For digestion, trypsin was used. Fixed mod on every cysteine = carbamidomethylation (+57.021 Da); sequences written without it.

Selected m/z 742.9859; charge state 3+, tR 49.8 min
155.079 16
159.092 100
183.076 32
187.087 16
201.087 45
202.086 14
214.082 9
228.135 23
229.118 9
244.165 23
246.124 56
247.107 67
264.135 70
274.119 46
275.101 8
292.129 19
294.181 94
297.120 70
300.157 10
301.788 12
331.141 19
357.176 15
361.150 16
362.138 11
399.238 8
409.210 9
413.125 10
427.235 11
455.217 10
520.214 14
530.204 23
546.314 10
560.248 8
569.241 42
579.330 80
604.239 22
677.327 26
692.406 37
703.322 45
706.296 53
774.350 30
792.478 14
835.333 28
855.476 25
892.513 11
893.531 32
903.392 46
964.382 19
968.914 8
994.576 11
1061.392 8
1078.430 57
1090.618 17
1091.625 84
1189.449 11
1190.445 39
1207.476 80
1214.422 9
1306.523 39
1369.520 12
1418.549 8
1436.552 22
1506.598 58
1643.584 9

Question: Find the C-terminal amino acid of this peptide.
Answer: Lysine, symbol K.

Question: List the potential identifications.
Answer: QYSWGVAEVENEEHCDFK
Confidence in the match: very strong

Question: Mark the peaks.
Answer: 159.092: imm(W), 183.076: internal AE-H2O, 201.087: internal AE, 228.135: internal GVA, 229.118: internal EV, 264.135: a2, 274.119: b2-H2O, 275.101: b2-NH3, 292.129: b2, 294.181: y2, 300.157: internal VAE, 331.141: internal SWG, 357.176: internal GVAE, 361.150: b3-H2O, 362.138: b3-NH3, 409.210: y3, 413.125: internal HCD, 569.241: y4, 604.239: y9++, 703.322: b6-H2O, 706.296: y5, 774.350: b7-H2O, 835.333: y6, 903.392: b8-H2O, 964.382: y7, 1061.392: y8-NH3, 1078.430: y8, 1189.449: y9-H2O, 1190.445: y9-NH3, 1207.476: y9, 1306.523: y10, 1418.549: y11-NH3, 1506.598: y12